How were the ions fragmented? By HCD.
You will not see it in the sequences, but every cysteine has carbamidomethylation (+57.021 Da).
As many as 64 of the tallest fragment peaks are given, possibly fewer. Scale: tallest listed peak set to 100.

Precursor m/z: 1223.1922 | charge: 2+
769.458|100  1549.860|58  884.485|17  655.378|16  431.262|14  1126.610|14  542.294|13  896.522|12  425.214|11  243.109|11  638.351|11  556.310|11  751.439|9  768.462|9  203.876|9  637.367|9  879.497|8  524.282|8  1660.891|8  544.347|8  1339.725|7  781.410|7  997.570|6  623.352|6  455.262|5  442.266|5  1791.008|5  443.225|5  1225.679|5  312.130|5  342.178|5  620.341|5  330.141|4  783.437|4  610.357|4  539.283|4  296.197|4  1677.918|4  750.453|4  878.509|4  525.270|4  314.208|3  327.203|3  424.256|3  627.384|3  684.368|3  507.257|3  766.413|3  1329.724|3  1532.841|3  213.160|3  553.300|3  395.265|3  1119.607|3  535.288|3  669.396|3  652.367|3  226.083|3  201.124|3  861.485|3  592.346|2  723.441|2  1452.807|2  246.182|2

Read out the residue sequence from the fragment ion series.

Taking the precursor at m/z 1223.1922 with its charge of 2+, we get a neutral mass of 2444.370 Da.

Stepping through the y ions from the C-terminus, beginning from water plus a proton (19.018):
y2 246.182: +227.164 = maybe K + V; order not shown
y4 431.262: +185.080 = maybe A + N, or G + Q; order not shown
y5 544.347: +113.085 = L/I
y7 769.458: +225.111 = maybe P + Q; order not shown
y8 884.485: +115.027 = D
y9 997.570: +113.085 = L/I
y10 1126.610: +129.040 = E
y11 1225.679: +99.069 = V
y12 1339.725: +114.046 = N
y13 1452.807: +113.082 = L/I
y14 1549.860: +97.053 = P
y15 1677.918: +128.058 = Q
y16 1791.008: +113.090 = L/I
The gap from the last y ion to the whole peptide (MH+) is 654.37, which corresponds to a gap, left open

The b-ion series, read from the N-terminus, with a start of 1.007 (one proton):
b2 213.160: +212.153 = maybe L/I + V; order not shown
b3 327.203: +114.043 = N
b4 455.262: +128.059 = Q
b5 542.294: +87.032 = S
b6 655.378: +113.084 = L/I
b7 768.462: +113.084 = L/I
b8 896.522: +128.060 = Q

Combined: (212.153 Da)NQSLLQPLNVELD(225.111 Da)L(185.080 Da)(227.164 Da). These steps give only the mass of each gap. Each L may be isoleucine.

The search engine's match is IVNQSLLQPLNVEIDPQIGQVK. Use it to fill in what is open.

Gap 212.153 -> IV (212.152)
Gap 225.111 -> PQ (225.111)
Gap 185.080 -> GQ (185.080)
Gap 227.164 -> VK (227.163)
Its calculated mass is 2444.364 Da, and the precursor gives 2444.370.

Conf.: 0.99
What each peak is:
246.182: y2
431.262: y4
544.347: y5
769.458: y7
884.485: y8
997.570: y9
1126.610: y10
1225.679: y11
1339.725: y12
1452.807: y13
1549.860: y14
1677.918: y15
1791.008: y16
213.160: b2
327.203: b3
455.262: b4
542.294: b5
655.378: b6
768.462: b7
896.522: b8
1532.841: y14-NH3
1660.891: y15-NH3
524.282: b5-H2O
525.270: b5-NH3
637.367: b6-H2O
638.351: b6-NH3
750.453: b7-H2O
751.439: b7-NH3
878.509: b8-H2O
879.497: b8-NH3
627.384: a6
201.124: internal SL
243.109: internal NQ
296.197: internal SLL-H2O
312.130: internal NQS-H2O
314.208: internal SLL
330.141: internal NQS
342.178: internal VNQ
424.256: internal PLNV
442.266: internal QSLL
443.225: internal NQSL
553.300: internal PLNVE
623.352: internal PQIGQV